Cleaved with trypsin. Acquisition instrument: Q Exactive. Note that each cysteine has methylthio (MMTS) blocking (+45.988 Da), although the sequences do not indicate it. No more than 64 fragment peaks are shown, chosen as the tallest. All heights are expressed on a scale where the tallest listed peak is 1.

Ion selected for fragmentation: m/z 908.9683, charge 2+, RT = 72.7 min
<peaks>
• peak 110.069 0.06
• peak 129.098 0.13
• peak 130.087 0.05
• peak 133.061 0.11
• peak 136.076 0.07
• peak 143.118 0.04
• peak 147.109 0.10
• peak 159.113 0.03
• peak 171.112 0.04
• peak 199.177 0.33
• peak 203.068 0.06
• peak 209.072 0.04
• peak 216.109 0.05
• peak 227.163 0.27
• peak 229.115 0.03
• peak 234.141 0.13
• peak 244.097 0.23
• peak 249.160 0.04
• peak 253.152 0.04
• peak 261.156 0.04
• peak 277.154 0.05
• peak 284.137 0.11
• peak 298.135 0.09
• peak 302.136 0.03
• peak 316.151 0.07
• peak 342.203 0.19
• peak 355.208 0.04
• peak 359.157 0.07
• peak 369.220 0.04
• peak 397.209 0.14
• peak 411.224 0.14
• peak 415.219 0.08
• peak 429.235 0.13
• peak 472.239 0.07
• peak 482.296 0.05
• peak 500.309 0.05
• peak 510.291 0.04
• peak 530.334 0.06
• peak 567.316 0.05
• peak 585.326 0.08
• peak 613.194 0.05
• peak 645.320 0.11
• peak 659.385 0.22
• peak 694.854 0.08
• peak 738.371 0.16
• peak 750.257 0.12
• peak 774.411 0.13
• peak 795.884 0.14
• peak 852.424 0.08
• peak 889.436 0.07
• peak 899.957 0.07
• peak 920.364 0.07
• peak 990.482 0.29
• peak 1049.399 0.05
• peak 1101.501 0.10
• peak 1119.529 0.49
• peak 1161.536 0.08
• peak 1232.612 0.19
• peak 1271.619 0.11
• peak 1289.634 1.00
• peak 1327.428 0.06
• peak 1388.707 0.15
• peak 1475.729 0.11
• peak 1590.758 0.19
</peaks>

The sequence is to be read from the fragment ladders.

Precursor: m/z 908.9683; charge: 2+; neutral mass: 1815.922 Da.

y ladder, read from the C-terminal end, beginning with water plus a proton (19.018):
y2 261.156: +242.138 = a mass that would fit E + L/I, or K + N
y(n) 659.385: +398.229 = a gap, left open
y(n) 774.411: +115.026 = D
y(n) 889.436: +115.025 = D
y(n) 990.482: +101.046 = T
y(n) 1119.529: +129.047 = E
y(n) 1232.612: +113.083 = L/I
y(n) 1289.634: +57.022 = G
y(n) 1388.707: +99.073 = V
y(n) 1475.729: +87.022 = S
y(n) 1590.758: +115.029 = D
What remains between the final y ion and the whole peptide (MH+)? 226.17 = a mass that would fit L/I + L/I

b series, N-terminal residue first, counted from a proton (1.007):
b(n) 342.203: +341.196 = a gap, left open
b(n) 429.235: +87.032 = S
b(n) 585.326: +156.091 = a mass that would fit R, or G + V

Sequence with mass gaps: (226.17 Da)DSVGLETDD(398.229 Da)(242.138 Da). Mass does not tell L from I, so L stands for either.

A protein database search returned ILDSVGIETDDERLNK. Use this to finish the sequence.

226.17 = IL (calculated 226.168)
398.229 = ERL (calculated 398.228)
242.138 = NK (calculated 242.138)
Whole peptide: calculated 1815.921 Da, measured 1815.922.

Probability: 99%
Annotation: {"y11": 1289.63, "y9": 1119.53, "y8": 990.48, "y5": 659.39, "b3": 342.20, "y14": 1590.76, "y10": 1232.61, "y13++": 738.37, "y12": 1388.71, "y14++": 795.88, "b4-H2O": 411.22, "y6": 774.41, "b4": 429.24, "y11-H2O": 1271.62, "y13": 1475.73, "y11++": 645.32, "y15++": 852.42, "LDSV internal": 415.22, "y12++": 694.85, "b6": 585.33, "prec-H2O++": 899.96, "DSVG internal": 359.16, "LDS internal": 316.15, "y7": 889.44, "DS internal": 203.07, "y1-NH3": 130.09, "b6-H2O": 567.32, "y2": 261.16, "b5-H2O": 510.29, "GI-CO internal": 143.12, "GI internal": 171.11, "DSV internal": 302.14}